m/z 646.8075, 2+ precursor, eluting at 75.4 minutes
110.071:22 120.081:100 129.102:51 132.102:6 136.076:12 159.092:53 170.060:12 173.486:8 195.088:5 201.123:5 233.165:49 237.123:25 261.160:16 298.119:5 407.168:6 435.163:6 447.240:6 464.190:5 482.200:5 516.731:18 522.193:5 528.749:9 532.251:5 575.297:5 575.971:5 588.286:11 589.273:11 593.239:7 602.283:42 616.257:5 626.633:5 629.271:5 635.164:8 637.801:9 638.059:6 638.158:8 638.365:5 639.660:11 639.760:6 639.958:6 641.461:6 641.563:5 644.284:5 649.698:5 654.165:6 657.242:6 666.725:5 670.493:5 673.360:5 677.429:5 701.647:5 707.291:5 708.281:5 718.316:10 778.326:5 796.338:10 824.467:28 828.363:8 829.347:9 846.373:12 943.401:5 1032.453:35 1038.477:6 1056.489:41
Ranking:
1) FLWQEGHSAFA	near certain, 99%
Chemical formula: C62H81N15O16; Theoretical neutral mass: 1291.5986 Da; Error: +1.4 ppm; Protein: Bifunctional glutamate/proline--tRNA ligase (EPRS1, P07814); Protein positions: 1167-1177; Organism: Homo sapiens
Labelled peaks: Imm-F at 120.08 | Imm-W at 159.09 | a_2 at 233.17 | b_10²⁺ at 602.28 | b_9 at 1056.49 | y_9 at 1032.45 | y_2 at 237.12 | Imm-H at 110.07 | y_9²⁺ at 516.73 | b_2 at 261.16 | y_8 at 846.37 | y_6 at 589.27 | y_7 at 718.32 | precursor-H2O²⁺ at 637.80 | y_8-NH3 at 829.35 | b_9²⁺ at 528.75 | y_8-H2O at 828.36 | b_3 at 447.24 | b_9-H2O at 1038.48 | y_5 at 532.25 | GH internal at 195.09 | b_4 at 575.30

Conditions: Species sampled: Homo sapiens. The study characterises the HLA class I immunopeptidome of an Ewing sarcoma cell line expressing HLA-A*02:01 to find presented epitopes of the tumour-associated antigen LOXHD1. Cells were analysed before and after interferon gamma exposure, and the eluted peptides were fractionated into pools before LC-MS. Sample conditions: run type: fraction series; strain: SK-N-MC expressing HLA-A*02:01; material: cells; health: Ewing sarcoma; treatment: interferon gamma; dose: 100 IU/mL; time: 24 h; extract: HLA class I peptides (bb7.2 immunoprecipitation); fraction: 7. No protease was added before measurement. How were the spectra acquired? On Orbitrap Fusion, using HCD.